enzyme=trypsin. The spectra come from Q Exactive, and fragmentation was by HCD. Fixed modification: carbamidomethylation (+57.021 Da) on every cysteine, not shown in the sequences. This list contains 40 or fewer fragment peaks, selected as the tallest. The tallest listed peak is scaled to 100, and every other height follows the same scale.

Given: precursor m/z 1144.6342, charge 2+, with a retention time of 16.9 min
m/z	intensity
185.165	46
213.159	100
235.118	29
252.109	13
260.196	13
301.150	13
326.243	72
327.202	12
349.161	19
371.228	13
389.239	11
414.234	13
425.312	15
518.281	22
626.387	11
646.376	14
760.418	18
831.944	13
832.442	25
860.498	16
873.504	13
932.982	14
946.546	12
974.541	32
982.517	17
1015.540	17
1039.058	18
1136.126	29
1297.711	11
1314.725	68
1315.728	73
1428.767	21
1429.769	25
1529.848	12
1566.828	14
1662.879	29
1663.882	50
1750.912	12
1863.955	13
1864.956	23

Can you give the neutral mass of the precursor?
2287.254 Da, found by subtracting 1.00728 from the m/z and multiplying the difference by 2.

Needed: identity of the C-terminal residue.
That is lysine (K).

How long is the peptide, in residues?
21 residues.

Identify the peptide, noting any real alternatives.
VIIVNSPHNPTGSVLNKEELK [0.99]

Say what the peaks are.
260.196	y2+
389.239	y3+
518.281	y4+
646.376	y5+
760.418	y6+
873.504	y7+
1314.725	y12+
1428.767	y13+
1662.879	y15+
831.944	y15++
1863.955	y17+
213.159	b2+
326.243	b3+
425.312	b4+
626.387	b6+
860.498	b8+
974.541	b9+
371.228	y3-H2O+
185.165	a2+
946.546	a9+
1136.126	parent-NH3++
235.118	internal PH
252.109	internal HN
301.150	internal VNS
327.202	internal IVN
349.161	internal PHN
414.234	internal IVNS
832.442	y15++ isotope
1315.728	y12+ isotope
1429.769	y13+ isotope
1663.882	y15+ isotope
1864.956	y17+ isotope

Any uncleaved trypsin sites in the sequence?
The sequence shows 1: after K17.

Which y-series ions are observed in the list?
y2, y3, y4, y5, y6, y7, y12, y13, y15 and y17.

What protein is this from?
Aminotransferase (COPRO5265_1194, B5Y9Q5, Coprothermobacter proteolyticus), residues 167 to 187.